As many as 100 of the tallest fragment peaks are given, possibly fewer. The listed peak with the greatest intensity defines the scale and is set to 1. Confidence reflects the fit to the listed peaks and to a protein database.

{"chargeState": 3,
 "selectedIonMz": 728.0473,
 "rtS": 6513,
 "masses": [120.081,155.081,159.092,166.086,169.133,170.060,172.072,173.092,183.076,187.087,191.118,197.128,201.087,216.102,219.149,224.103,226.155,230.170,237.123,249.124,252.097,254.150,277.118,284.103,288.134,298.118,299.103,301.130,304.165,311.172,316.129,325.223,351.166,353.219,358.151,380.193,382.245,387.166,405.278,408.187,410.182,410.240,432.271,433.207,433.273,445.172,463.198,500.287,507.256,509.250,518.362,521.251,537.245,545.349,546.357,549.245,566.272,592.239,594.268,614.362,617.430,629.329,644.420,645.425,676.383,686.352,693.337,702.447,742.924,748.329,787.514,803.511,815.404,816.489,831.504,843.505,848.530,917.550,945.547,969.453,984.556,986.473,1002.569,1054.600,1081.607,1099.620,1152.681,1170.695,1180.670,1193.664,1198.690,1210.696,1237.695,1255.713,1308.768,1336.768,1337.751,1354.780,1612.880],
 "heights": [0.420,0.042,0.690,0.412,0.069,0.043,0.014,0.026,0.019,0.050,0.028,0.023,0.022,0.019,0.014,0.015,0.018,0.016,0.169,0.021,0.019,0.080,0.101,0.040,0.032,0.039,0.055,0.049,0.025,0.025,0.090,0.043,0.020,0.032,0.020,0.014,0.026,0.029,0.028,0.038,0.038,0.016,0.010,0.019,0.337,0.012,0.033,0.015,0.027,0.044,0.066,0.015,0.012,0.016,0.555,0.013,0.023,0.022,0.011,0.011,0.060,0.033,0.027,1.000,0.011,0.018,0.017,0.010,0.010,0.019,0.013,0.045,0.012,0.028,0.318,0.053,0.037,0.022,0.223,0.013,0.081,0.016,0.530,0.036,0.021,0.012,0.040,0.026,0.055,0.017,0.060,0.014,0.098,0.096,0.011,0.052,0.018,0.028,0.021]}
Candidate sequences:
1. [+304.2071]-QIVWNGPVGVFEWEAF, probability 99%
Chemical formula: C100[13C]7H149N21[15N]2O26
Monoisotopic mass: 2181.1220 Da
Precursor error: -0.9 ppm
Share of listed intensity explained: 85%
Cleavages seen: 12 of 15
Protein match: Phosphoglycerate kinase 1 (Pgk1, P16617)
Residues: 333-348
Precursor neutral mass: 2181.120 Da
Order not fixed by the main ion series: F11-E14
Annotated peaks: 645.425 b3; 159.092 imm(W); 546.357 b2; 1002.569 b6; 120.081 imm(F); 166.086 y1; 433.273 b1; 831.504 b4; 945.547 b5; 237.123 y2; 277.118 int FE; 1237.695 b9-H2O; 1255.713 b9; 316.129 int EW; 984.556 b6-H2O; 254.150 int GPV; 169.133 int PV-CO; 518.362 a2; 617.430 a3; 1198.690 b8; 1180.670 b8-H2O; 1336.768 b10-H2O; 301.130 int WN; 803.511 a4; 155.081 int GP; 298.118 int EW-H2O; 463.198 int FEW; 629.329 int PVGVFE; 288.134 int EW-CO; 353.219 int PVGV; 387.166 int WEA; 405.278 a1; 1354.780 b10; 173.092 int EA-CO; 1170.695 a8; 311.172 int GPVG; 304.165 int GVF; 197.128 int PV; 201.087 int EA; 917.550 a5; 592.239 int FEWE; 249.124 int FE-CO; 1612.880 b12-H2O; 1081.607 b7-H2O; 358.151 int WNG; 433.207 int GVFE; 183.076 int EA-H2O; 1337.751 b10-NH3; 500.287 int PVGVF; 172.072 int NG; 445.172 int EWE; 1099.620 b7

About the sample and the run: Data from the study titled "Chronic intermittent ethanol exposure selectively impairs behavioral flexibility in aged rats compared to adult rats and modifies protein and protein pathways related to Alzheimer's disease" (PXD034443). The sample originates from Rattus norvegicus. Sample conditions: material: hippocampus; time: young adult (8 weeks old at start); tmt mix: ethanol gavage and water gavage rats; fraction: 8. Cleaved with trypsin. MS/MS acquired on Q Exactive HF.